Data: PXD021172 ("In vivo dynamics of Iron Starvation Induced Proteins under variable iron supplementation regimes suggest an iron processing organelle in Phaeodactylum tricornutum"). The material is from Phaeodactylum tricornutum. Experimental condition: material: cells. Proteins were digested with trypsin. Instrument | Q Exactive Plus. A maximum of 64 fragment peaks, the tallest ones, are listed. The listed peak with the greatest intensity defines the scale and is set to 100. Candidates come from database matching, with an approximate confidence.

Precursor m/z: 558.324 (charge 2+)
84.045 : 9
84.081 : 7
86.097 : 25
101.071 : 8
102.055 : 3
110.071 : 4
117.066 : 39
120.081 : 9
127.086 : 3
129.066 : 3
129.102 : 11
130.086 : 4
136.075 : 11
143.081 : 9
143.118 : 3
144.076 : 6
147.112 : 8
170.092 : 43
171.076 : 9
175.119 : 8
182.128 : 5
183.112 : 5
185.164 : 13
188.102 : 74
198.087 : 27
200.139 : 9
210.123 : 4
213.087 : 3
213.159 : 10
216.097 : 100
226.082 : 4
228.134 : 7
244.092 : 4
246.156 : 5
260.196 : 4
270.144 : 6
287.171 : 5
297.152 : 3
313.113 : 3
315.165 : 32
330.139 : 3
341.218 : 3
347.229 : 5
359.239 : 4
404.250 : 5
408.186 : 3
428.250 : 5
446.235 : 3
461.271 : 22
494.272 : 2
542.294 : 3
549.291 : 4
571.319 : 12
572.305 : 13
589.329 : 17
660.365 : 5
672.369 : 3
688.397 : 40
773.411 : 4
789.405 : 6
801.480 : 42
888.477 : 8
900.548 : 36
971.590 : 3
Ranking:
- (+57.02)-SAVIVQGGSLK: 0.80
Fragment ions: Imm-Q-NH3 at 84.045 | Imm-K-NH3 at 84.081 | Imm-L/I at 86.097 | Imm-Q at 101.071 | a1 at 117.066 | y1-H2O at 129.102 | y1-NH3 at 130.086 | y1 at 147.112 | VI-CO internal at 185.164 | a2 at 188.102 | b2-H2O at 198.087 | VQ-CO internal at 200.139 | VI internal at 213.159 | b2 at 216.097 | VQ internal at 228.134 | y2 at 260.196 | a3 at 287.171 | b3-H2O at 297.152 | b3 at 315.165 | QGGS internal at 330.139 | IVQ internal at 341.218 | y3 at 347.229 | y4 at 404.250 | b4 at 428.250 | y5 at 461.271 | y6-H2O at 571.319 | y6-NH3 at 572.305 | y6 at 589.329 | y7 at 688.397 | y8 at 801.480 | y9 at 900.548 | y10 at 971.590